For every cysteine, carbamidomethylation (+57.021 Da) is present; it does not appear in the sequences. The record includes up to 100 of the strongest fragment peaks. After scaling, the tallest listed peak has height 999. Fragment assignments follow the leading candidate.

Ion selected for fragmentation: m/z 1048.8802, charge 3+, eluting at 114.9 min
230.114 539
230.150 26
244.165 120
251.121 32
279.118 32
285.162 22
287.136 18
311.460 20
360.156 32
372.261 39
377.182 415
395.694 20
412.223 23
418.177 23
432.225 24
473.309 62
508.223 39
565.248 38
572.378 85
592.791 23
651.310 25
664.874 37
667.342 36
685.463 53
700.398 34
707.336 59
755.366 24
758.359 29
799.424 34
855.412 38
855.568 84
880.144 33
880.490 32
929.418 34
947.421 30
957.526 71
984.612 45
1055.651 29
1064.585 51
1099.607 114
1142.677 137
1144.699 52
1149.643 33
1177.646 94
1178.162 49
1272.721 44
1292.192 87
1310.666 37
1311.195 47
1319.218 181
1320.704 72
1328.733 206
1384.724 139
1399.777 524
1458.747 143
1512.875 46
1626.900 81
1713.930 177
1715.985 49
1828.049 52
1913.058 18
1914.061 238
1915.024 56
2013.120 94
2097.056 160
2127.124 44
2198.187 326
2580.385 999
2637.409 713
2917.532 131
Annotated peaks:
- 244.165: y2
- 372.261: y3
- 473.309: y4
- 572.378: y5
- 685.463: y6
- 855.568: y8
- 984.612: y9
- 1055.651: y10
- 1142.677: y11
- 1328.733: y13
- 664.874: y13^2+
- 1399.777: y14
- 700.398: y14^2+
- 1512.875: y15
- 1626.900: y16
- 1713.930: y17
- 1914.061: y19
- 957.526: y19^2+
- 2013.120: y20
- 2198.187: y22
- 1099.607: y22^2+
- 1177.646: y24^2+
- 2580.385: y26
- 2637.409: y27
- 1319.218: y27^2+
- 1384.724: y28^2+
- 230.114: b2
- 377.182: b3
- 508.223: b4
- 565.248: b5
- 947.421: b9
- 360.156: b3-17
- 929.418: b9-18
- 230.150: int(TK)
- 251.121: int(FM-28)
- 279.118: int(FM)
Peptide: TQFMGPEGVANVSLSNIAGESAEGLLVTKPK
Confidence: 99%
Calculated monoisotopic mass: 3143.6173 Da; Explained intensity: 79%; Bond coverage: 22 of 30; Neutral mass: 3143.619 Da; Order taken from the database: T1-Q2, P6-E7, G8-V9, A10-N11, S13-L14, G19-E20, G24-L25, P30-K31

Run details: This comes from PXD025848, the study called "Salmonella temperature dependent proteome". The sample comes from Salmonella enterica subsp. enterica serovar Typhimurium str. 14028S. The study examines how Salmonella Typhimurium adapts its proteome to growth outside the host, combining nutrient-rich (LB) or minimal (PCN) medium with growth temperatures from 8 °C to 37 °C. Whole-cell lysates of wild-type cultures at late-log phase were analysed by label-free quantification, with three biological replicates per condition. Each lower temperature was compared with 37 °C in the same medium. Sample details: strain: 14028s (NCTC 12023); genotype: wild type; material: whole cell lysate; treatment: growth temperature 20 °C; medium: LB medium. enzyme=trypsin. Measurements were performed with Q Exactive as the instrument.